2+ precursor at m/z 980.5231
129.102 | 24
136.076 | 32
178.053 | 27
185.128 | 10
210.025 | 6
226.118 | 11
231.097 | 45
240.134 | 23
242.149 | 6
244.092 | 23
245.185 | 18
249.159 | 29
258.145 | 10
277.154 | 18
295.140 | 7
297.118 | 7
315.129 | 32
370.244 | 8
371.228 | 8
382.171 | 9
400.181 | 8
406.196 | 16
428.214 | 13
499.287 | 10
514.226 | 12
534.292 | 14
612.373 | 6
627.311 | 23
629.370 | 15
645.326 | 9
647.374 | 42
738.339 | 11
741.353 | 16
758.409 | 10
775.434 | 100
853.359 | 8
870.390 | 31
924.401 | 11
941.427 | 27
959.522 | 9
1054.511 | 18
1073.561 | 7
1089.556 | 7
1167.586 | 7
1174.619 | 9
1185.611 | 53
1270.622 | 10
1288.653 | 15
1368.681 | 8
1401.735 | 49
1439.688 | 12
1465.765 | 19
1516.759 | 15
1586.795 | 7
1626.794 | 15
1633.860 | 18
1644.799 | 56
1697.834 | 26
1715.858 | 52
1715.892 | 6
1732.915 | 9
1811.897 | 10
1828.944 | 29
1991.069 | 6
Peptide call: YIEKIQPSGGTNINEALL, probability 99%
PTMs: none
Calculated monoisotopic mass: 1959.0313 Da
Error: +0.2 ppm
Share of listed intensity explained: 60%
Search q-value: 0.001
Protein match: Inter-alpha-trypsin inhibitor heavy chain H2 (ITIH2, P19823)
Protein positions: 376-393
Organism: Homo sapiens
Order not fixed by the main ion series: Y1-I2, P7-S8, N14-A16
Ions assigned: immonium Y (136.08) | int AL (185.13) | int QP (226.12) | int EK-H2O (240.13) | int IQ (242.15) | int NE (244.09) | y2 (245.19) | a2 (249.16) | int EK (258.15) | b2 (277.15) | int NEA-H2O (297.12) | int NEA (315.13) | int KIQ (370.24) | int IEK (371.23) | int PSGGT (400.18) | b3 (406.20) | int INEA (428.21) | int EKIQ (499.29) | int PSGGTN (514.23) | b4 (534.29) | b5-H2O (629.37) | b5 (647.37) | b6-NH3 (758.41) | b6 (775.43) | b8 (959.52) | b10 (1073.56) | b11 (1174.62) | y12 (1185.61) | b12 (1288.65) | b13 (1401.74) | b16-H2O (1697.83) | b16 (1715.86) | b17 (1828.94)

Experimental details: The specimen is from Homo sapiens. The peptides under study were measured in the absence of a protease digestion step. Data were collected on Q Exactive.